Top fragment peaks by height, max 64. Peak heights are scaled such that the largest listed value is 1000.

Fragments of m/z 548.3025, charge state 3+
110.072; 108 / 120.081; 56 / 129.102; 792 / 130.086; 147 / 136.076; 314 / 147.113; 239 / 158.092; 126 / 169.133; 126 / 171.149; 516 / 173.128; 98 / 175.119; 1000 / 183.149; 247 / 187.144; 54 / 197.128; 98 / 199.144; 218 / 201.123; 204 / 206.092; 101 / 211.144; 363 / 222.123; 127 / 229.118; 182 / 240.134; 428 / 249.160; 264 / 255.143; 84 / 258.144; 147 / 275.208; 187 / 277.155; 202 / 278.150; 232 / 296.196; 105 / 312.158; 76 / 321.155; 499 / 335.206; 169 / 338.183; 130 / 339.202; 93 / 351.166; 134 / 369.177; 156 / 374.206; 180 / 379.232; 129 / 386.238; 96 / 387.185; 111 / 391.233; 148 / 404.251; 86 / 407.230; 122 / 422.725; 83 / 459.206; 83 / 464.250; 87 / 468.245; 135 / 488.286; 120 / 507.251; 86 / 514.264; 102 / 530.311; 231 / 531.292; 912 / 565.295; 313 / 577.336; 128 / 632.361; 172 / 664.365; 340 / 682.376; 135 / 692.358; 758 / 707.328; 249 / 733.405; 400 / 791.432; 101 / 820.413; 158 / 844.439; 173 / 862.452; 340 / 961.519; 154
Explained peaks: 129.102 [y1-H2O]; 130.086 [y1-NH3]; 147.113 [y1]; 240.134 [b2-H2O]; 258.144 [b2]; 275.208 [y2]; 296.196 [PVV internal]; 369.177 [b3-H2O]; 386.238 [y3-H2O]; 387.185 [b3]; 404.251 [y3]; 422.725 [y7-H2O++]; 459.206 [ETVE internal]; 565.295 [b5-H2O]; 632.361 [y5]; 664.365 [b6-H2O]; 682.376 [b6]; 733.405 [y6]; 844.439 [y7-H2O]; 862.452 [y7]; 961.519 [y8]
Proposed peptide: EKEPVVVETVEEKK
Chance of being right: 99%
PTMs: none; Calculated mass: 1641.8825 Da; Error: +1.9 ppm; Cleavages seen: 9 of 13; Protein match: Large ribosomal subunit protein mL50 (MRPL50, Q8N5N7); Neutral mass: 1641.886 Da; Order not shown by the fragments: E1-K2, P4-V6, V10-E11

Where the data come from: Origin (species): Homo sapiens. Proteolysis: trypsin. Frag. method: HCD.